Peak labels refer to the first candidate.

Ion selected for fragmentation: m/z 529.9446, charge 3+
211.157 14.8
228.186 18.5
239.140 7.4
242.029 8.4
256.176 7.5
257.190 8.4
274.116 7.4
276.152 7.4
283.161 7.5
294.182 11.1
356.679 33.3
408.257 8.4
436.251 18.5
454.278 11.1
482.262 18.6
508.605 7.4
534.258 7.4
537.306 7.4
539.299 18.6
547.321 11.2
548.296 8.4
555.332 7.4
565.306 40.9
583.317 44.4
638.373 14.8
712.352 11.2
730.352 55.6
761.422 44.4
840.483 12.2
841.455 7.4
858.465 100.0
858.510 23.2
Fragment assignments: a2 228.186; b2 256.176; y2 276.152; b5-H2O^2 283.161; b6-H2O^2 356.679; internal-PPQL 436.251; b5-H2O 565.306; b5 583.317; b6-H2O 712.352; b6 730.352; y6 761.422; y7-NH3 841.455; y7 858.465
Top candidate: RVPETM[+15.9949]PPQLFEK
Match probability: 90%
Other contenders: nothing close
Formula: C71H114N18O21S; Precursor mass error: -0.4 ppm; Share of listed intensity explained: 65%; Backbone bonds with an ion: 5 of 12; Protein: NAD(P)H dehydrogenase (quinone) (wrbA, P0A8G6); Protein positions: 38-50; Neutral mass: 1586.812 Da; Residues the ladder does not order: R1-V2, P3-T5, P8-F11, E12-K13

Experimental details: Peptides were generated by digestion with trypsin. Instrument for these spectra: TripleTOF 5600.